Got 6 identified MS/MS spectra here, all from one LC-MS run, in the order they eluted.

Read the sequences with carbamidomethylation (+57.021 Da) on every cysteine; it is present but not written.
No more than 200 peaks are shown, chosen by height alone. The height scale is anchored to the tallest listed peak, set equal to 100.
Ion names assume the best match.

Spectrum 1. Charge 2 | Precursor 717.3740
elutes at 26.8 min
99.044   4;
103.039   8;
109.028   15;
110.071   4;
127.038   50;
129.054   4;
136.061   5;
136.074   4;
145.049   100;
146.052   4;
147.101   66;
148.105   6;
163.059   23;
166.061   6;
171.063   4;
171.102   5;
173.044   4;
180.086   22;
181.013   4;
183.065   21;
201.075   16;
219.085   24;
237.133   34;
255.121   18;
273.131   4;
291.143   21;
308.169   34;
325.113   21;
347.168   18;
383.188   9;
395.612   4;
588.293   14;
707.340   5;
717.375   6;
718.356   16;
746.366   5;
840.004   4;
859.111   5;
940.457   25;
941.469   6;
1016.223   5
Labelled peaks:
* 588.293 = y6
* 746.366 = y8 +GT
* 940.457 = y10 +PP
* 237.133 = b2 +VH
* 308.169 = b3 +A
* 110.071 = imm(H)
Assignment: VHAVSPPGTPAGESK (90%)

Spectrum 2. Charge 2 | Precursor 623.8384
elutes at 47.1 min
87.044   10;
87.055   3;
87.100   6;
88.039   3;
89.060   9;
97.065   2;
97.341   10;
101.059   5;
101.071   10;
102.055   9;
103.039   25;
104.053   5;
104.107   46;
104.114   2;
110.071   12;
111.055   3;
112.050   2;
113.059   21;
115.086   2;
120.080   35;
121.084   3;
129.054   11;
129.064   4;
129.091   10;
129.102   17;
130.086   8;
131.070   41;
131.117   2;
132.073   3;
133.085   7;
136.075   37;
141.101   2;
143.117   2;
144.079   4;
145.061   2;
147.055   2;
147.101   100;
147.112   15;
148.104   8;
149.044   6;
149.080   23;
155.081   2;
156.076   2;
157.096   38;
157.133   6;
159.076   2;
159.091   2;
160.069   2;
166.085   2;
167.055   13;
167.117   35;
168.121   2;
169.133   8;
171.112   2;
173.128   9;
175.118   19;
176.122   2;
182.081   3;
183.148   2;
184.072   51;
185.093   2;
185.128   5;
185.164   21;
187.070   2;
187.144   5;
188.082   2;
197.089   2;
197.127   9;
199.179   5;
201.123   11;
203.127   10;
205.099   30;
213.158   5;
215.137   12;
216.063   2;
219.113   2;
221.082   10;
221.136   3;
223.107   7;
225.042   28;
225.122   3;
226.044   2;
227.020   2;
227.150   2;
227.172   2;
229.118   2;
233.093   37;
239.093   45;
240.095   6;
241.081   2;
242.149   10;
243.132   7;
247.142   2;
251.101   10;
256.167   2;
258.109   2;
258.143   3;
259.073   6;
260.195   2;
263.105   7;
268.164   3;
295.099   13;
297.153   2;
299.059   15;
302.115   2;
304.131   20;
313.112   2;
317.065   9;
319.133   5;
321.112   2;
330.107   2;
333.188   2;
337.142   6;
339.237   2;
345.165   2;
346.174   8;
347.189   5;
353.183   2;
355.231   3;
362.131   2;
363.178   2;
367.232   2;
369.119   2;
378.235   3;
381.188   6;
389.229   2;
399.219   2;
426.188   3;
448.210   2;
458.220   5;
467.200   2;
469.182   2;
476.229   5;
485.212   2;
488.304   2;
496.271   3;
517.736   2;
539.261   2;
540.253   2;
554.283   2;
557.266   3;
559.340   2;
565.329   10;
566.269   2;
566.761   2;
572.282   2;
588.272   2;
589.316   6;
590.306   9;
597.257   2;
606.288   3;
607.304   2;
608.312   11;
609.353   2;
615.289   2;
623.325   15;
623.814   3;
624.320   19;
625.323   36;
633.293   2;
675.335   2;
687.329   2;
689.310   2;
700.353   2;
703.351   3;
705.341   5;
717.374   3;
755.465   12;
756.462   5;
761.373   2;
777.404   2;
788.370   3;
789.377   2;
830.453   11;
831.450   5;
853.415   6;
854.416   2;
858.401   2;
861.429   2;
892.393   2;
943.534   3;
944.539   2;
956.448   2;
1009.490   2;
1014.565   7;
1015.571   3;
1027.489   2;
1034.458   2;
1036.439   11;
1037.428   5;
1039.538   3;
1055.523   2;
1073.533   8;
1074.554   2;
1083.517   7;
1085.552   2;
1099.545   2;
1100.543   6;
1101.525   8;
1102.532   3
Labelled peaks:
* 147.112 = y1 +K
* 347.189 = y3 +AE
* 476.229 = y4 +E
* 589.316 = y5 +I
* 717.374 = y6 +Q
* 830.453 = y7 +L
* 943.534 = y8 +I
* 1014.565 = y9 +A
* 233.093 = b2 +TM
* 304.131 = b3 +A
* 1100.543 = b10
* 129.102 = y1-H2O
* 130.086 = y1-NH3
* 258.143 = y2-H2O
* 458.220 = y4-H2O
* 572.282 = y5-NH3
* 700.353 = y6-NH3
* 1083.517 = b10-NH3
* 205.099 = a2
* 101.071 = imm(Q)
* 102.055 = imm(E)
* 104.053 = imm(M)
* 831.450 = y7+i
* 944.539 = y8+i
* 1015.571 = y9+i
Assignment: TMAILQIEAEK (90%)

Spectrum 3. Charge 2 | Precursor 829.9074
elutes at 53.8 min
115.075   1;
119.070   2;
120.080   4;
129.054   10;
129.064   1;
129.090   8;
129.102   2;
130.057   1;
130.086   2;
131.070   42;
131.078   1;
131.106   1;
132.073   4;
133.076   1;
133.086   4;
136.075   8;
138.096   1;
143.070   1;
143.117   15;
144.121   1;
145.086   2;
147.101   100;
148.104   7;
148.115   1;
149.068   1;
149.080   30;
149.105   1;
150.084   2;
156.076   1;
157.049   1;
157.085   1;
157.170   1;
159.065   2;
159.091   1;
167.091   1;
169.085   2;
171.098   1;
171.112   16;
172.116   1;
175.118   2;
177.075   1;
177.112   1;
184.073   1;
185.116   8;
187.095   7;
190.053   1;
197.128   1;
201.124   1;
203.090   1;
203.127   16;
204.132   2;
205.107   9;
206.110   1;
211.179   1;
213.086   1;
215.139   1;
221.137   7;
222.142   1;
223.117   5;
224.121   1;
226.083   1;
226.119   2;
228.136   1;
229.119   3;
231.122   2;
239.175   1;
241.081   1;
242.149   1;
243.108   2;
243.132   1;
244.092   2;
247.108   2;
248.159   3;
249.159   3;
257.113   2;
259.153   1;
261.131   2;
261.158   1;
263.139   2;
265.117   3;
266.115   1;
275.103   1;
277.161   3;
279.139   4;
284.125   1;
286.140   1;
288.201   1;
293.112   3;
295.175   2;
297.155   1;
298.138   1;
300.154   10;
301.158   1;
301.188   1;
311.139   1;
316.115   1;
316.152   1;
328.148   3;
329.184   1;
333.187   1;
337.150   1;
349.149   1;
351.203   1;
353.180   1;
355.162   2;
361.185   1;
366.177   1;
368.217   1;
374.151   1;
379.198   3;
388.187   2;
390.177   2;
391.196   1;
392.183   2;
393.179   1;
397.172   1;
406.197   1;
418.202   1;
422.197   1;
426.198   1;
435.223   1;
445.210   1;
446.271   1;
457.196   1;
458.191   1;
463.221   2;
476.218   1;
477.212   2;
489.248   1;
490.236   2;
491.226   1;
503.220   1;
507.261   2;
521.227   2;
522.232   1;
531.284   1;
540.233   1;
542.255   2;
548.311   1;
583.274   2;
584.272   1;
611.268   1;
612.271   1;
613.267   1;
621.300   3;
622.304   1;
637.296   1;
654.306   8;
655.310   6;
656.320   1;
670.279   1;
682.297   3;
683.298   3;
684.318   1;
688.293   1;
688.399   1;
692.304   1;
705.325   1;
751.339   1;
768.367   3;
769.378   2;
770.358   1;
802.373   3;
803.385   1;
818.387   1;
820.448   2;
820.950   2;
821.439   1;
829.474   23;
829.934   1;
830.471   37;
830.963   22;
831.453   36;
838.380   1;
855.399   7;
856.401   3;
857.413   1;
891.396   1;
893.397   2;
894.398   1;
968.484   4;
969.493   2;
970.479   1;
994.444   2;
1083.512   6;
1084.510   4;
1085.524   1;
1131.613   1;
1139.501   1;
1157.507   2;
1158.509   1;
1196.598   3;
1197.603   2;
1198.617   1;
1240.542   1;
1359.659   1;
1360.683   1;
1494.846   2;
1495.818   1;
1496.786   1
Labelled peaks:
* 248.159 = y2 +TK
* 379.198 = y3 +M
* 507.261 = y4 +Q
* 621.300 = y5 +N
* 768.367 = y6 +F
* 855.399 = y7 +S
* 968.484 = y8 +L
* 1083.512 = y9 +D
* 542.255 = y9²⁺
* 1196.598 = y10 +L
* 1359.659 = y11 +Y
* 171.112 = b2 +GL
* 300.154 = b3 +E
* 463.221 = b4 +Y
* 129.102 = y1-H2O
* 130.086 = y1-NH3
* 361.185 = y3-H2O
* 489.248 = y4-H2O
* 490.236 = y4-NH3
* 751.339 = y6-NH3
* 838.380 = y7-NH3
* 445.210 = b4-H2O
* 143.117 = a2
* 435.223 = a4
* 298.138 = internal DLS-H2O
* 316.152 = internal DLS
* 349.149 = internal SFN
* 374.151 = internal NQM
* 388.187 = internal LEY-H2O
* 390.177 = internal FNQ
* 392.183 = internal YLD
* 406.197 = internal LEY
* 120.080 = imm(F)
* 136.075 = imm(Y)
* 144.121 = a2+i
* 172.116 = b2+i
* 301.158 = b3+i
* 622.304 = y5+i
* 769.378 = y6+i
* 856.401 = y7+i
* 969.493 = y8+i
* 1084.510 = y9+i
* 1197.603 = y10+i
Assignment: GLEYLDLSFNQMTK (99%)

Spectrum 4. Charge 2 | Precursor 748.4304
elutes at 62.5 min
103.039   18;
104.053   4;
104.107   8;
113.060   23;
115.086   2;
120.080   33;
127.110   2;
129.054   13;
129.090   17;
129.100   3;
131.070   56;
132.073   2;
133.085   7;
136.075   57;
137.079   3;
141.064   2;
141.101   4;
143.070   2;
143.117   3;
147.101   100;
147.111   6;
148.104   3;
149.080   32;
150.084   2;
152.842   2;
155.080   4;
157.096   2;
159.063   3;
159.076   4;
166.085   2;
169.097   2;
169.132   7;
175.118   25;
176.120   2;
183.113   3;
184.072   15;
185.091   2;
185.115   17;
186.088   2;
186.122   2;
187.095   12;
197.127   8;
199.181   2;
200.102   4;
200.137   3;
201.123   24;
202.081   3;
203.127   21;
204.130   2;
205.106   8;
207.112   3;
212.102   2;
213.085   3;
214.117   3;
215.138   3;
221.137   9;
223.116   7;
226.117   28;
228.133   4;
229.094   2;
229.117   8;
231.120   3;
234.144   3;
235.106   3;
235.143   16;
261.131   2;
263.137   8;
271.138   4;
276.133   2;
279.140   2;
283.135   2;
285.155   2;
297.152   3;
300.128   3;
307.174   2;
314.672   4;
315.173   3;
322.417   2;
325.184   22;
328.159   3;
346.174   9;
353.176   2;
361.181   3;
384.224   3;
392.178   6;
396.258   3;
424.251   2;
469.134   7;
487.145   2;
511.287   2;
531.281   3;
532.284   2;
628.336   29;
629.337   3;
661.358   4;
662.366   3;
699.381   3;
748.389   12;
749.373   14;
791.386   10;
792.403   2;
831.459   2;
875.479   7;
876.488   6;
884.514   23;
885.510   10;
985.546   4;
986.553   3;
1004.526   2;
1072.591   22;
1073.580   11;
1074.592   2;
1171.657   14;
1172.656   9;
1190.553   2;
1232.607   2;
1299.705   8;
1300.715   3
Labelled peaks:
* 175.118 = y1 +R
* 884.514 = y8
* 1072.591 = y10 +ST
* 1171.657 = y11 +V
* 1299.705 = y12 +Q
* 197.127 = b2 +VP
* 325.184 = b3 +Q
* 424.251 = b4 +V
* 511.287 = b5 +S
* 307.174 = b3-H2O
* 169.132 = a2
* 396.258 = a4
* 176.120 = y1+i
* 885.510 = y8+i
* 1172.656 = y11+i
* 1300.715 = y12+i
Assignment: VPQVSTPTLVEVAR (90%)

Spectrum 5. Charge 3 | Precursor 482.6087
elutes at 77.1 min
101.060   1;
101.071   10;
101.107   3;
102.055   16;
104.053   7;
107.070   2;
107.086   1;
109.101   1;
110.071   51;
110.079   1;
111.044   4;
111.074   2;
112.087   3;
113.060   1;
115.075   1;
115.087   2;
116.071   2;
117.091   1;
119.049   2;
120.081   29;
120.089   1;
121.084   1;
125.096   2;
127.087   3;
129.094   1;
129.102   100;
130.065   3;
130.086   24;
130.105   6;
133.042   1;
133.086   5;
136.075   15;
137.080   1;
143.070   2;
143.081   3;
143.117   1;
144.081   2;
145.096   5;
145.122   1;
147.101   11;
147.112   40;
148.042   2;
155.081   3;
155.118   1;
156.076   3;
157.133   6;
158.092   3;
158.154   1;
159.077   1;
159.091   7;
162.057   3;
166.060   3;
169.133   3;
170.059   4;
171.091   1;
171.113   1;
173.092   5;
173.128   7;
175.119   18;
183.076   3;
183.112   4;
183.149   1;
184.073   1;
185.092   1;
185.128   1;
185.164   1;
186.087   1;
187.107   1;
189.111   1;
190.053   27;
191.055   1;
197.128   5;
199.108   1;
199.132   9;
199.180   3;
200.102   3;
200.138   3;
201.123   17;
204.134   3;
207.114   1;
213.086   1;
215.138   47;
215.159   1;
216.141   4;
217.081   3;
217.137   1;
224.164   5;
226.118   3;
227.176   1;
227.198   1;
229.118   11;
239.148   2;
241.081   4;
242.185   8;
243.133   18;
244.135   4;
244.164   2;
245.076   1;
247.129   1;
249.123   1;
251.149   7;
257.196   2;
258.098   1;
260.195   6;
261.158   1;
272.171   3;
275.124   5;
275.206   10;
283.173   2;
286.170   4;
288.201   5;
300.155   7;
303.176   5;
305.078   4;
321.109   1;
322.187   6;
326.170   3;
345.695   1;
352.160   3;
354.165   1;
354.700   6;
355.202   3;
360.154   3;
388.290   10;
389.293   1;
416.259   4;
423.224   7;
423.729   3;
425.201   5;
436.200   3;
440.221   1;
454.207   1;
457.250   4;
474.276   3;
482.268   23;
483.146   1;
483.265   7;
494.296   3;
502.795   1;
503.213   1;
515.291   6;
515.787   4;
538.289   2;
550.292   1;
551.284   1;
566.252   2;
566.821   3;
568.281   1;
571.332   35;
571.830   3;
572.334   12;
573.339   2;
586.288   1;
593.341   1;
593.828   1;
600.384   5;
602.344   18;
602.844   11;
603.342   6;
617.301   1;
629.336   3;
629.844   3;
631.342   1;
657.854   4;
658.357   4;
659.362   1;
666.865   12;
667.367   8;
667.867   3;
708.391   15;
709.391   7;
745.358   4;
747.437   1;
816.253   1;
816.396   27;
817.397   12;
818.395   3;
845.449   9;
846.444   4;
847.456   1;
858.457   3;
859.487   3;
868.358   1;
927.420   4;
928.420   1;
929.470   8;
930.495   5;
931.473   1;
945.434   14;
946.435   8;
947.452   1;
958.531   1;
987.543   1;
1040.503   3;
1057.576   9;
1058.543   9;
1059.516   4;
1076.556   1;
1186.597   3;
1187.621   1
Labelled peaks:
* 147.112 = y1 +K
* 275.206 = y2 +K
* 388.290 = y3 +L
* 747.437 = y6 +PFD
* 502.795 = y8²⁺ +TR
* 566.821 = y9²⁺ +Q
* 602.344 = y10²⁺ +A
* 666.865 = y11²⁺ +E
* 243.133 = b2 +LE
* 129.102 = y1-H2O
* 130.086 = y1-NH3
* 257.196 = y2-H2O
* 593.341 = y10-H2O²⁺
* 593.828 = y10-NH3²⁺
* 657.854 = y11-H2O²⁺
* 425.201 = b4-NH3
* 1040.503 = b9-H2O
* 215.138 = a2
* 360.154 = internal PFD
* 457.250 = internal AQTR
* 483.265 = internal QTRP
* 101.071 = imm(Q)
* 101.107 = imm(K)
* 102.055 = imm(E)
* 112.087 = imm(R-NH3)
* 120.081 = imm(F)
* 121.084 = imm(F)+i
* 130.105 = y1-H2O+i
* 216.141 = a2+i
* 244.135 = b2+i
* 389.293 = y3+i
* 602.844 = y10²⁺+i
* 603.342 = y10²⁺+2i
* 658.357 = y11-H2O²⁺+i
* 667.367 = y11²⁺+i
* 667.867 = y11²⁺+2i
Assignment: LEAQTRPFDLKK (99%)

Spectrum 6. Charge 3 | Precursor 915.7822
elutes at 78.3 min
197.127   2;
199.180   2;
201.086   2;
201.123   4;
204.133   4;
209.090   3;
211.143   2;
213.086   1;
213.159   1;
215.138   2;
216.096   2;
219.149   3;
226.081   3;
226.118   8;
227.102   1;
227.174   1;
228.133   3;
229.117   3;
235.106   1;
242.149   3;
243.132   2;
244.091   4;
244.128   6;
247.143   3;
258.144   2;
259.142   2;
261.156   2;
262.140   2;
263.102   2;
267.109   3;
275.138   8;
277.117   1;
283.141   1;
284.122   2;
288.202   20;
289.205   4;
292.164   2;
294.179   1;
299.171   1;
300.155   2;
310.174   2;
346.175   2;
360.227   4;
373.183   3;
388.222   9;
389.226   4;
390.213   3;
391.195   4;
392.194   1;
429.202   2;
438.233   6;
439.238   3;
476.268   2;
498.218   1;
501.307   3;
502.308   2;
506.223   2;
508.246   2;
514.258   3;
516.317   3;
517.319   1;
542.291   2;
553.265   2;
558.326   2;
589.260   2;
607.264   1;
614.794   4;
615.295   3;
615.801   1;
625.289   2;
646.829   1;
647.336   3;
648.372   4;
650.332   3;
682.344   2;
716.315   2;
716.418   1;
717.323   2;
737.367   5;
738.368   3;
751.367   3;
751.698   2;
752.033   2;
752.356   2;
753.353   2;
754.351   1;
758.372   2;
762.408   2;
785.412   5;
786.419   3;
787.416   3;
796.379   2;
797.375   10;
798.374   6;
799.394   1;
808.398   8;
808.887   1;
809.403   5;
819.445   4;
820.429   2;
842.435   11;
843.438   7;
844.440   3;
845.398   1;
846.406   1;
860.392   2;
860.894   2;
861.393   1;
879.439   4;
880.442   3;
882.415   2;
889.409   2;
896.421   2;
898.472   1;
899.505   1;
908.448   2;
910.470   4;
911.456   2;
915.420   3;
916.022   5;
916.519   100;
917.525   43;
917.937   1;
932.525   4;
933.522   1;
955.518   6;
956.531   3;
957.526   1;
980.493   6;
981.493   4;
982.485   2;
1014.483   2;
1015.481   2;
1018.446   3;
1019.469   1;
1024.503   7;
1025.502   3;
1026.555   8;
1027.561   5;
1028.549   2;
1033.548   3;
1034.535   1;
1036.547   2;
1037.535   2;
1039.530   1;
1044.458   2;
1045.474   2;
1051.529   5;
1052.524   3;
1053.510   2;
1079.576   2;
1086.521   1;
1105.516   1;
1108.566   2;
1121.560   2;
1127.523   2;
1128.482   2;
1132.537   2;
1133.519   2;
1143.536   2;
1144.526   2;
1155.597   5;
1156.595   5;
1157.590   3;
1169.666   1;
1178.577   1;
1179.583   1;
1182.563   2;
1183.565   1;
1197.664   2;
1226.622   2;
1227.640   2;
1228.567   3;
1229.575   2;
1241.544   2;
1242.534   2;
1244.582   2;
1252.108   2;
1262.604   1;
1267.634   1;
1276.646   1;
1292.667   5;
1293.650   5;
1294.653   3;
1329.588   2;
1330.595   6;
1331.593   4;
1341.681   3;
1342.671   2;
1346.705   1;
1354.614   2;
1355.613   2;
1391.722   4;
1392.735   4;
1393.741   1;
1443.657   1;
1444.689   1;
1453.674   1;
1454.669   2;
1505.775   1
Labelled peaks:
* 288.202 = y2 +LR
* 516.317 = y4 +LD
* 785.412 = y7 +PGD
* 842.435 = y8 +G
* 955.518 = y9 +I
* 1026.555 = y10 +A
* 1155.597 = y11 +E
* 1292.667 = y12 +H
* 646.829 = y12²⁺
* 1391.722 = y13 +V
* 244.128 = b2 +DK
* 391.195 = b3 +F
* 506.223 = b4 +D
* 1354.614 = b11
* 1453.674 = b12 +V
* 860.392 = b14²⁺ +HE
* 226.118 = b2-H2O
* 227.102 = b2-NH3
* 373.183 = b3-H2O
* 242.149 = internal AIG
* 498.218 = internal PGDLD
* 289.205 = y2+i
* 517.319 = y4+i
* 786.419 = y7+i
* 843.438 = y8+i
* 844.440 = y8+2i
* 860.894 = b14²⁺+i
* 861.393 = b14²⁺+2i
* 1027.561 = y10+i
* 1156.595 = y11+i
* 1157.590 = y11+2i
* 1355.613 = b11+i
* 1392.735 = y13+i
* 1393.741 = y13+2i
Assignment: DKFDSCNFNLIVHEAIGPGDLDLR (99%)

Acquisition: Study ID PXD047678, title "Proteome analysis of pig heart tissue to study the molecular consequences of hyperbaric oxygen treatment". Species: Sus scrofa domesticus. Heart tissue minced, Triton X-100 extraction into pellet (myofilaments) and supernatant, SDS solubilisation, FASP digestion, C18/SCX stage-tip fractionation; nanoLC-MS/MS on Q Exactive, C18 column, data-dependent acquisition, positive mode. Recorded for this sample: material: heart tissue (left ventricle); treatment: control (normobaric ventilation); extract: Triton X-100 insoluble pellet (myofilaments). Protease used: trypsin. Which instrument and fragmentation? Q Exactive and HCD.